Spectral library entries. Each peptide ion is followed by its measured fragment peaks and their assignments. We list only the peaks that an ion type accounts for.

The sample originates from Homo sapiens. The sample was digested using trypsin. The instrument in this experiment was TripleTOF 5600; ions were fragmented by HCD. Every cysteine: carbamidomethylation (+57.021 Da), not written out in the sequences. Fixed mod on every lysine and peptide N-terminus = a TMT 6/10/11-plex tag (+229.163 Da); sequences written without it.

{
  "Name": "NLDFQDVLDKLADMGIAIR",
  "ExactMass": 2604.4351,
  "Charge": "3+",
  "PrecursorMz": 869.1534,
  "mz": [120.081,158.092,175.119,230.170,244.094,271.177,288.202,316.219,342.215,344.213,391.161,429.304,457.299,529.345,572.325,657.413,658.900,660.388,719.395,775.417,822.490,846.452,847.454,959.538,962.480,973.535,1061.547,1067.576,1289.669,1316.788],
  "intensity": [34.2,7.1,34.0,100.0,4.5,5.4,5.1,11.3,4.7,30.5,5.7,9.0,6.1,4.5,45.1,7.0,9.1,61.8,7.8,6.6,5.7,9.2,9.4,6.4,31.8,5.8,6.3,4.8,6.3,5.5],
  "ann": ["Imm-F","y1-NH3","y1","whole tag","int QD","y2-NH3","y2","a1","y3-NH3","b1","int DFQ","a2","b2","y5","b3","int DKLA","y10++","y6","b4","y7","y13++","y8","b5","y9","b6","b13++","b7","b15++","b9","y10"]
}
Certainty: firm

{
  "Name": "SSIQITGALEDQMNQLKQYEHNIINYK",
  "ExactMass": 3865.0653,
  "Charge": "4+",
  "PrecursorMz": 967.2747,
  "mz": [110.071,136.076,159.077,197.129,215.140,230.115,230.171,244.093,252.109,317.203,358.163,365.192,376.277,404.236,486.324,489.327,517.320,539.341,617.384,645.379,653.384,730.466,740.458,758.461,766.467,778.432,841.509,859.509,879.547,898.518,916.526,987.566,993.589,1100.637,1344.716],
  "intensity": [33.8,5.2,5.5,5.6,4.9,8.0,97.6,7.4,11.4,8.1,4.7,5.2,33.0,32.8,4.9,16.4,43.8,20.1,14.8,100.0,26.1,8.4,4.7,28.6,19.4,4.6,4.7,10.9,5.6,6.8,22.3,25.0,6.9,5.0,5.4],
  "ann": ["Imm-H","Imm-Y","int TG","int IT-H2O","int IT","int TGA","whole tag","int DQ","int HN","b1","int LED","int HNI","y1","b2","int KQ","a3","b3","y2","a4","b4","y3","a5","b5-H2O","b5","y4","int KQYE","b6-H2O","b6","y5","b7-H2O","b7","b8","y6","b9","b11"]
}
Certainty: firm